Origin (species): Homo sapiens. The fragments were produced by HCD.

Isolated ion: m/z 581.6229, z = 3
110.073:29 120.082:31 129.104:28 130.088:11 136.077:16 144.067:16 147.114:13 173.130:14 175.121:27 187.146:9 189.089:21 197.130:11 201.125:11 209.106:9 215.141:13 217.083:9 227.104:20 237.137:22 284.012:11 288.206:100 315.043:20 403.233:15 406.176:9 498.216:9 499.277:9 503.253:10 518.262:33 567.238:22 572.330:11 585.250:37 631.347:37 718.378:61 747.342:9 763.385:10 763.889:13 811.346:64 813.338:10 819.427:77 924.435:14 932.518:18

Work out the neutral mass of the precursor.
1741.847 Da, which is the difference m/z − 1.00728 multiplied by 3.

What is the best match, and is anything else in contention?
VHGGM(ox)SPEITSLDDIR
ID confidence: 0.99

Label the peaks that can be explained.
{"immonium H": 110.07, "int. SL-CO": 173.13, "y_1": 175.12, "int. IT-CO": 187.15, "int. TS": 189.09, "int. IT-H2O": 197.13, "int. SL": 201.13, "int. IT": 215.14, "int. PE": 227.10, "b_2": 237.14, "y_2": 288.21, "y_3": 403.23, "b_8++": 406.18, "b_5": 498.22, "y_4": 518.26, "b_6-H2O": 567.24, "b_6": 585.25, "y_5": 631.35, "y_6": 718.38, "b_8": 811.35, "y_7": 819.43, "b_9": 924.44, "y_8": 932.52}

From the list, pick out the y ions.
y1, y2, y3, y4, y5, y6, y7 and y8.

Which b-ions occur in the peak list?
b2, b5, b6, b8 and b9.